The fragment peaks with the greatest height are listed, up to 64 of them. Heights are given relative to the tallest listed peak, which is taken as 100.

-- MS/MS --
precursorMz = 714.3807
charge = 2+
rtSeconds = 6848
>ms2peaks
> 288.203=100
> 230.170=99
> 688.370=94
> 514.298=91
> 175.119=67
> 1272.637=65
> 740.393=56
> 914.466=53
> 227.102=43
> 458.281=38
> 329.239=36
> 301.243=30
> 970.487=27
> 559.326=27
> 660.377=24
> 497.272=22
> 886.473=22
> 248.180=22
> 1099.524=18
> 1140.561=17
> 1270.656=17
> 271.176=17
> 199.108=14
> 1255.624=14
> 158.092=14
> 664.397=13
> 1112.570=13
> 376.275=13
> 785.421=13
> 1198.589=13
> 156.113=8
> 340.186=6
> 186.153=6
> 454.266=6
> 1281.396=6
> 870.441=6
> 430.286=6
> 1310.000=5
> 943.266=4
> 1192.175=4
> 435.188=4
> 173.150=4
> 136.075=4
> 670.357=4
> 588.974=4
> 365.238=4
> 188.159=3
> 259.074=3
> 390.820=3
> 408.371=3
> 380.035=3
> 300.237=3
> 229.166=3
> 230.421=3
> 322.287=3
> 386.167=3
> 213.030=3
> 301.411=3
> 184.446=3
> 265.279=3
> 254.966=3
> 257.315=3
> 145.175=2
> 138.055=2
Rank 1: (+229.16)-VETEPEPELR
Probability: 99%
Mods: a TMT 6/10/11-plex tag on the N-terminus
Calculated mass: 1426.7507 Da
Mass error: -2.7 ppm
Intensity explained: 78%
Species: Homo sapiens
Termini: one end was not made by the enzyme
What each peak is: y2 288.203; cleaved tag 230.170; b4 688.370; y4 514.298; y1 175.119; y6 740.393; b6 914.466; int. EP 227.102; b2 458.281; b1 329.239; a1 301.243; y8 970.487; b3 559.326; a4 660.377; y4-NH3 497.272; a6 886.473; y9 1099.524; b8 1140.561; y2-NH3 271.176; int. EP-CO 199.108; y1-NH3 158.092; a8 1112.570; b5 785.421; int. PEL 340.186; a2 430.286; b4-H2O 670.357

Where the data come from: The origin of the sample is Homo sapiens. Sample conditions: material: lung tissue; clinical group: never-smoker lung adenocarcinoma without EGFR or ALK alteration; extract: tryptic peptides, high-pH reversed-phase fraction, global proteome; fraction: 22. Digestion of the proteins employed trypsin. Instrument and fragmentation method: Q Exactive, HCD.